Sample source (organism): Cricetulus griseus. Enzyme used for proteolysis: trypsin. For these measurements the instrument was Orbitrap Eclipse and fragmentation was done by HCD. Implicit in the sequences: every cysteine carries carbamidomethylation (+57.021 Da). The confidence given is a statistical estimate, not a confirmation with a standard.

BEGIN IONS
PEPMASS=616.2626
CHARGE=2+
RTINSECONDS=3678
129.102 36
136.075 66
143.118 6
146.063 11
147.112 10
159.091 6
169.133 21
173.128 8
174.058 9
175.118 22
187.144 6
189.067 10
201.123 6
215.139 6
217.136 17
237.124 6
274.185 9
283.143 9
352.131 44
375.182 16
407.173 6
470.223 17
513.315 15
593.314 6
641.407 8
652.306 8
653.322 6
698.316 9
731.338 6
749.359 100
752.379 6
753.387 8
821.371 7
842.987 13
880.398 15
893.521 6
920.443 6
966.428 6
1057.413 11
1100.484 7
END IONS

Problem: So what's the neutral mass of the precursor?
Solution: The m/z less the proton mass (1.00728), all multiplied by 2, is 1230.511 Da.

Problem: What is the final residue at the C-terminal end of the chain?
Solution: Residue: arginine (R).

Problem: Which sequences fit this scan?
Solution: MGYMPSASMTR
Conf.: 0.99

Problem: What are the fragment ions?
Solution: 136.075 is Imm-Y; 175.118 is y1; 189.067 is b2; 283.143 is y5^2; 352.131 is b3; 375.182 is y7^2; 652.306 is y6; 749.359 is y7; 880.398 is y8; 1057.413 is b10; 1100.484 is y10

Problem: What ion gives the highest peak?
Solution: The ion at m/z 749.359 is y7, corresponding to the last 7 residues (PSASMTR), charge 1+.

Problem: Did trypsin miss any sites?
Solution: None were missed.